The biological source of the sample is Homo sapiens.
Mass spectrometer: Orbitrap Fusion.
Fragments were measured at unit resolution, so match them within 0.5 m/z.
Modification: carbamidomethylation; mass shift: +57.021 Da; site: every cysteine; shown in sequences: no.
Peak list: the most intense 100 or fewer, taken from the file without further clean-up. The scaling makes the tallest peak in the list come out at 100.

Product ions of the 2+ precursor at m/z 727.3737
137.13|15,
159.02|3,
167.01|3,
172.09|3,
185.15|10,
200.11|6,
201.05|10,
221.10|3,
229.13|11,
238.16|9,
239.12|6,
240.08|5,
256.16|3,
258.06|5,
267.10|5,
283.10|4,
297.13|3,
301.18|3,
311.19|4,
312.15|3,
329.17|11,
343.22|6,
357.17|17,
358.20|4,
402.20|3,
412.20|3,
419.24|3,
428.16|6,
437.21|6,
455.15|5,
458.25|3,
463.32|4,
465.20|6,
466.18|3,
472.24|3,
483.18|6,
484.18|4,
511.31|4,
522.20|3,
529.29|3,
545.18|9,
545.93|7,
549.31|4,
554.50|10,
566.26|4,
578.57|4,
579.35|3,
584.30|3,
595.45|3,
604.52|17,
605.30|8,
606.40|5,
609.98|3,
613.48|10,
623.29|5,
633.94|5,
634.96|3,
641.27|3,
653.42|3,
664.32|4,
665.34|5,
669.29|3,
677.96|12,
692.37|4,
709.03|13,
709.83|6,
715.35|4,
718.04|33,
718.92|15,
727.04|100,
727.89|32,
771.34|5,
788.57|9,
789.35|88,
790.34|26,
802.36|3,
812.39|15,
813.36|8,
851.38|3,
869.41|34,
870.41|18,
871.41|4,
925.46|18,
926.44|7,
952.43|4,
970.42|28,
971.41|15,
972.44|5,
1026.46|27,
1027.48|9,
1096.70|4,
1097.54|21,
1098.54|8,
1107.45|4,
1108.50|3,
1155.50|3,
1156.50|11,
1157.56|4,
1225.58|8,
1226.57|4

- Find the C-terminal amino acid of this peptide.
  The residue is arginine (R).

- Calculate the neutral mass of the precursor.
  1452.733 Da. Working: subtract the proton mass 1.00728 from the m/z, then multiply by 2.

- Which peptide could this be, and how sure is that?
  VEQATK[+8.0142]PSFESGR[+10.0083] [99%]

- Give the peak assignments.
  y7 = 789.35, parent-18^2 = 718.04, y9 = 1026.46, y7 13C = 790.34, y10 = 1097.54, y8 = 925.46, b3 = 357.17, y11-18^2 = 604.52, y12^2 = 677.96, b2 = 229.13, y3 or a3 = 329.17, a2 = 201.05, y11^2 = 613.48, y1 = 185.15, y9 13C = 1027.48, y10 13C = 1098.54, y11 = 1225.58, y5 = 605.30, y8 13C = 926.44, b4 = 428.16, y7-18 = 771.34, b6 = 665.34, y6 = 692.37, b10-18 = 1107.45, y10^2 = 549.31, y3-18 = 311.19, b3 13C = 358.20, b5-18 = 511.31, y11 13C = 1226.57, y4 = 458.25, b5 = 529.29

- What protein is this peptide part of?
  RNA-binding motif protein, X chromosome (RBMX, P38159), residues 81 to 93.

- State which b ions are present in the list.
  b2, b3, b4, b5 and b6.

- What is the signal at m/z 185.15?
  That's y1 at m/z 185.15, in other words the last residue (R), charge 1+.